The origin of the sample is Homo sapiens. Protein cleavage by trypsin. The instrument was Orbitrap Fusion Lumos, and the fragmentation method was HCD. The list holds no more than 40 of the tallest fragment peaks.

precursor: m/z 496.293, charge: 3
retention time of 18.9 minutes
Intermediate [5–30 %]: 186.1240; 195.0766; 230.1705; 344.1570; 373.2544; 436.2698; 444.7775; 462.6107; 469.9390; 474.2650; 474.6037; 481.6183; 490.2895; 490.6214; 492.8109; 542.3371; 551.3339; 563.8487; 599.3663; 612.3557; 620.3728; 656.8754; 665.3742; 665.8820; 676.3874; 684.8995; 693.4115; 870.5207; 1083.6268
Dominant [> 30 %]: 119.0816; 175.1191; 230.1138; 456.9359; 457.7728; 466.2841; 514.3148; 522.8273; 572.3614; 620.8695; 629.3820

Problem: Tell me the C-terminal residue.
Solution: Arginine, R.

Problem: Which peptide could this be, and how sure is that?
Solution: TQNVLGEK[+229.1629]GRR
Posterior probability: 99%

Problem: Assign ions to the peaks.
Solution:
y1: 175.1191
b2: 230.1138
intact tag: 230.1705
b3: 344.1570
y4++: 373.2544
y6-NH3++: 457.7728
y10+++: 462.6107
y6++: 466.2841
prec-H2O+++: 490.2895
prec-NH3+++: 490.6214
y7-NH3++: 514.3148
y7++: 522.8273
y8-NH3++: 563.8487
y8++: 572.3614
y9-H2O++: 620.3728
y9-NH3++: 620.8695
y9++: 629.3820
b10++: 656.8754
y10-NH3++: 684.8995
y10++: 693.4115